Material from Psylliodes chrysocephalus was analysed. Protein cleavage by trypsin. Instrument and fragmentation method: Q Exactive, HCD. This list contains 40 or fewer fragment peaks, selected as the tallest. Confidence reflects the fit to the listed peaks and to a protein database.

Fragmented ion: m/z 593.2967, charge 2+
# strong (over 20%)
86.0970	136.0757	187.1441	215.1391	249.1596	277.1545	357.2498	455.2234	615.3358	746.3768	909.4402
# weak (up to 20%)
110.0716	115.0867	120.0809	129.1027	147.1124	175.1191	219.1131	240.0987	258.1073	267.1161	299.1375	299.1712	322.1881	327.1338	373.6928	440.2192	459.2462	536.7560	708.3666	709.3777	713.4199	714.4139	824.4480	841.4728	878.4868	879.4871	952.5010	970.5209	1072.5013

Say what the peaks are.
175.1191 is y1 +R | 322.1881 is y2 +F | 459.2462 is y3 +H | 615.3358 is y5 +GV | 746.3768 is y6 +M | 373.6928 is y6++ | 909.4402 is y7 +Y | 455.2234 is y7++ | 1072.5013 is y8 +Y | 536.7560 is y8++ | 277.1545 is b2 +LY | 440.2192 is b3 +Y | 249.1596 is a2 | 299.1375 is int. YY-CO | 327.1338 is int. YY | 86.0970 is imm. L/I | 110.0716 is imm. H | 120.0809 is imm. F | 136.0757 is imm. Y

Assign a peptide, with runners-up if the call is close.
  LYYMGVHFR	secure, 99%

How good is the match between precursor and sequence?
The calculated m/z comes out at 593.2973, for an error of -1.0 ppm.

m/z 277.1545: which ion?
The ion b2 gives the peak at m/z 277.1545; it corresponds to the first 2 residues (LY), charge 1+.

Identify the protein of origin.
C-type lectin domain-containing protein (PSYICH_LOCUS3182, A0A9P0CPQ3), residues 59 to 67.

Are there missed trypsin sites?
No site was missed.